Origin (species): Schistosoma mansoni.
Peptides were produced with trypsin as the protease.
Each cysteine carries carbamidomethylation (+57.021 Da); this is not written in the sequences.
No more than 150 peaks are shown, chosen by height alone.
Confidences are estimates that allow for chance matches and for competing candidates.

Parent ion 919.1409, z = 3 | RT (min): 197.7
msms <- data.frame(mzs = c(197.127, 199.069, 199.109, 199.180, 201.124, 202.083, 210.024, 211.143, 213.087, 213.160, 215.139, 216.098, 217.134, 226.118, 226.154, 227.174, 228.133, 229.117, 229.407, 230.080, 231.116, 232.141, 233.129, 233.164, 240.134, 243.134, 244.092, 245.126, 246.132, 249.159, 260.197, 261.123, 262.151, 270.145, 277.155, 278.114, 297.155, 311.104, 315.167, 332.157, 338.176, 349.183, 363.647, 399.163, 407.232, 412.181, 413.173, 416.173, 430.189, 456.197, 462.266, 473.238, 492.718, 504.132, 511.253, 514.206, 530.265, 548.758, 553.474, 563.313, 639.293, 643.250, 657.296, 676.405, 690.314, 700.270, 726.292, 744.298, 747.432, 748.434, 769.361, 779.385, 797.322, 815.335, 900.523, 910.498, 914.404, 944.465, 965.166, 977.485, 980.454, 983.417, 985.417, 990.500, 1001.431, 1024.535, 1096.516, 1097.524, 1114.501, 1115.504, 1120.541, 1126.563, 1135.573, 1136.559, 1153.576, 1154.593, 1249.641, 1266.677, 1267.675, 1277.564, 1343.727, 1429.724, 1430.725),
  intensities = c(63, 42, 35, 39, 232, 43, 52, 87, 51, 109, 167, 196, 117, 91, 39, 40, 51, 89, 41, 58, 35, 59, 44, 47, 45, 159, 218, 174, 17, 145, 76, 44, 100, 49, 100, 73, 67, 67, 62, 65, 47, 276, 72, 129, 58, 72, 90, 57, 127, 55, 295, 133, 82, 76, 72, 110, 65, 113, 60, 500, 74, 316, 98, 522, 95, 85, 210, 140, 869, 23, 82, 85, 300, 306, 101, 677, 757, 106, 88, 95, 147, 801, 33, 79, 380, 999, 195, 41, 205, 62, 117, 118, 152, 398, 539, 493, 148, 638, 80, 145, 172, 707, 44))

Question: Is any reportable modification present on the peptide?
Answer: No.

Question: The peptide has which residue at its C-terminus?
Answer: The residue is arginine (R).

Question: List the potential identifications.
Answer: IVPGAGACETAVSIYLENYALTLSSR
Assignment confidence: 0.99

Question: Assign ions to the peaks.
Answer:
| m/z | ion |
|---|---|
| 197.127 | int(VP) |
| 201.124 | int(SI) |
| 213.160 | b2 |
| 215.139 | int(LT) |
| 216.098 | int(EN-CO) |
| 226.118 | int(PGA) |
| 243.134 | int(LE) |
| 244.092 | int(EN) |
| 245.126 | y2-NH3 |
| 246.132 | y2-NH3 M+1 |
| 249.159 | int(IY-CO) |
| 262.151 | y2 |
| 277.155 | int(IY) |
| 278.114 | int(NY) |
| 332.157 | y3-NH3 |
| 349.183 | y3 |
| 462.266 | y4 |
| 514.206 | int(PGAGAC) |
| 563.313 | y5 |
| 676.405 | y6 |
| 747.432 | y7 |
| 748.434 | y7 M+1 |
| 910.498 | y8 |
| 1024.535 | y9 |
| 1126.563 | b12 |
| 1135.573 | y10-H2O |
| 1136.559 | y10-NH3 |
| 1153.576 | y10 |
| 1249.641 | y11-NH3 |
| 1266.677 | y11 |
| 1267.675 | y11 M+1 |
| 1429.724 | y12 |
| 1430.725 | y12 M+1 |

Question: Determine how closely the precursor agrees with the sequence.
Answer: Theoretical m/z 919.1372; mass error +4.0 ppm.

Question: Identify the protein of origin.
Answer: T-complex protein 1 subunit alpha (TCP-1A, Q94757), residues 405 to 430; number of other genes with the same peptide: 1.

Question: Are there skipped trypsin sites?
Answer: None present.